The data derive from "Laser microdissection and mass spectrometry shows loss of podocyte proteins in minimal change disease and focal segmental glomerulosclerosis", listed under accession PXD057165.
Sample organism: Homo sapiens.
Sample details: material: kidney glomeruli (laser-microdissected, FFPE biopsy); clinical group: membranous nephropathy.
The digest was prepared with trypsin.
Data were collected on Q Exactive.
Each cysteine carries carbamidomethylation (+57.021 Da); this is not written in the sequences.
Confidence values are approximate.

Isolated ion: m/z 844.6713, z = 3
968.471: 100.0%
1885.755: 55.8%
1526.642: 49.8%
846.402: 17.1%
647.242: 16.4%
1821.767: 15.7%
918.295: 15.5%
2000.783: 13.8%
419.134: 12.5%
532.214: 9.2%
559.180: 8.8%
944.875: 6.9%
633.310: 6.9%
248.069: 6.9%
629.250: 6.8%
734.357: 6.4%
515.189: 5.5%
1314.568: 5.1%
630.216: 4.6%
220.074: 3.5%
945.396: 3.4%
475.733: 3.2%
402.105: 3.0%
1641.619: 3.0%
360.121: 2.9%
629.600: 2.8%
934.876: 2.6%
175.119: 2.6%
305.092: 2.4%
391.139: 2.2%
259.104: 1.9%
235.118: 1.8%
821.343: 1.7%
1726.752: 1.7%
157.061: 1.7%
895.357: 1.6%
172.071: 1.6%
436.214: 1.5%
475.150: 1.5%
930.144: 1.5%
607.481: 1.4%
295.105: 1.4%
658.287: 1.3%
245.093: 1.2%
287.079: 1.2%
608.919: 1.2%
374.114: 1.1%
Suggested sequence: CSGNIDP(ox)MDPDACDPHTGQCLR - toss-up or CSGNIDPM(ox)DPDACDPHTGQCLR - toss-up
These differ only in where the modification sits.
Species: Homo sapiens
Matched peaks for the first candidate: {"968.471": "y8", "1885.755": "y16", "1526.642": "y13", "647.242": "b6", "2000.783": "y17", "419.134": "b4", "532.214": "b5", "559.180": "PDACD internal", "633.310": "y5", "248.069": "b2", "734.357": "y6", "515.189": "b5-NH3", "1314.568": "y11", "630.216": "b6-NH3", "220.074": "a2", "475.733": "y8-H2O^2", "402.105": "b4-NH3", "360.121": "DP(ox)M internal", "934.876": "y16-NH3^2", "175.119": "y1", "305.092": "b3", "391.139": "a4", "259.104": "SGN internal", "235.118": "PH internal", "821.343": "y14^2", "172.071": "GN internal", "436.214": "y7^2", "475.150": "DP(ox)MD internal", "245.093": "P(ox)M internal", "287.079": "b3-H2O"}